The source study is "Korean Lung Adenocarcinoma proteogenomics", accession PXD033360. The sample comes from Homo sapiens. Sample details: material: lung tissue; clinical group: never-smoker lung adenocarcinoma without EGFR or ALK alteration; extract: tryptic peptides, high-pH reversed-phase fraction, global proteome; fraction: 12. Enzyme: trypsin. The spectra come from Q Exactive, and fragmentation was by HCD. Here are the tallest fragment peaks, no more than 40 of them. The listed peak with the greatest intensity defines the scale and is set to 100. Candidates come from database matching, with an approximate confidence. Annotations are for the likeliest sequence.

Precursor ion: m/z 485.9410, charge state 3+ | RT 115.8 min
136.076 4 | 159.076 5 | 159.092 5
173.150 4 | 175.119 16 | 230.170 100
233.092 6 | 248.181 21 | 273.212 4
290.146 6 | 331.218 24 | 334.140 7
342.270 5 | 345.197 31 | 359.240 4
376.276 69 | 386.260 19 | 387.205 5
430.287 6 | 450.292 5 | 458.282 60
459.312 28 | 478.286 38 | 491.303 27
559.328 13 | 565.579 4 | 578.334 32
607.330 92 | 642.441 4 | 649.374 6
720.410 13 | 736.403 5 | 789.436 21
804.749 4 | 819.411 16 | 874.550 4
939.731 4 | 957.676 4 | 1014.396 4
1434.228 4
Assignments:
376.276  y1
491.303  y2
578.334  y3
649.374  y4
736.403  y5
331.218  b1
478.286  b2
607.330  b3
720.410  b4
789.436  b5-H2O
450.292  a2
159.076  SA internal
230.170  cleaved tag
Putative peptide: (+229.16)-TFEISASDK(+229.16) (firm)
PTMs: a TMT 6/10/11-plex tag on the N-terminus and a TMT 6/10/11-plex tag on K9
Chemical formula: C59[13C]8H108N12[15N]2O21
Taxon: Homo sapiens
Residues the ladder does not order: none